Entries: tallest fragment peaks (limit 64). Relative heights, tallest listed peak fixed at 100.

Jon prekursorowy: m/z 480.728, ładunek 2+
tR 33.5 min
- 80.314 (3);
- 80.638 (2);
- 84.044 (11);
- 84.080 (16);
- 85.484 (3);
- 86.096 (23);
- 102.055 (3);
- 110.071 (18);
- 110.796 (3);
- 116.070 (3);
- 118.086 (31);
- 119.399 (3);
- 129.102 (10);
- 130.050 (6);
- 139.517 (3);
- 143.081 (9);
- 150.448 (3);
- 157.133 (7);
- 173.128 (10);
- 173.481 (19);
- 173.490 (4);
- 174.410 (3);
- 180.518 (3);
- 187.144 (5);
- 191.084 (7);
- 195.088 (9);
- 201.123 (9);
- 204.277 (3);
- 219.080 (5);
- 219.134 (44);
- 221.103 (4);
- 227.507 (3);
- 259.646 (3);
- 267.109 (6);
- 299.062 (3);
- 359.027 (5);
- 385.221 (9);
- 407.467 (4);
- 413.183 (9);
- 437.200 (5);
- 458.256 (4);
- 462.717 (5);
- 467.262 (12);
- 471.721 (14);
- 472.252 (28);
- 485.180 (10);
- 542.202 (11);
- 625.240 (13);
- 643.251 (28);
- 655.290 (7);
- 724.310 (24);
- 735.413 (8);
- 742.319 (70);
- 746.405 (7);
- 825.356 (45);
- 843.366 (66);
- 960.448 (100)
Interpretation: SMEHGTVTV - 0.99
Modified residues: none | Bond coverage: 6 of 8 | Protein's organism: Homo sapiens | Measured neutral mass: 959.441 Da
Explained peaks: [(84.044, "immonium E-H2O"), (102.055, "immonium E"), (110.071, "immonium H"), (118.086, "y1"), (191.084, "a2"), (195.088, "internal HG"), (201.123, "y2-H2O"), (219.080, "b2"), (219.134, "y2"), (267.109, "internal EH"), (413.183, "b8-H2O++"), (458.256, "y5-H2O"), (471.721, "prec-H2O++"), (485.180, "b4"), (542.202, "b5"), (625.240, "b6-H2O"), (643.251, "b6"), (724.310, "b7-H2O"), (742.319, "b7"), (825.356, "b8-H2O"), (843.366, "b8"), (960.448, "prec")]

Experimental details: Taxonomy: Homo sapiens. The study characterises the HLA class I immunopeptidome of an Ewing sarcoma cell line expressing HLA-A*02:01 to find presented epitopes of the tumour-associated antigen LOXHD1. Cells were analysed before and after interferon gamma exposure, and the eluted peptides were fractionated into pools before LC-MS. The sample: run type: fraction series; strain: SK-N-MC expressing HLA-A*02:01; material: cells; health: Ewing sarcoma; treatment: untreated; extract: HLA class I peptides (bb7.2 immunoprecipitation); fraction: 3. Protease digestion: not performed. Instrument: Orbitrap Fusion.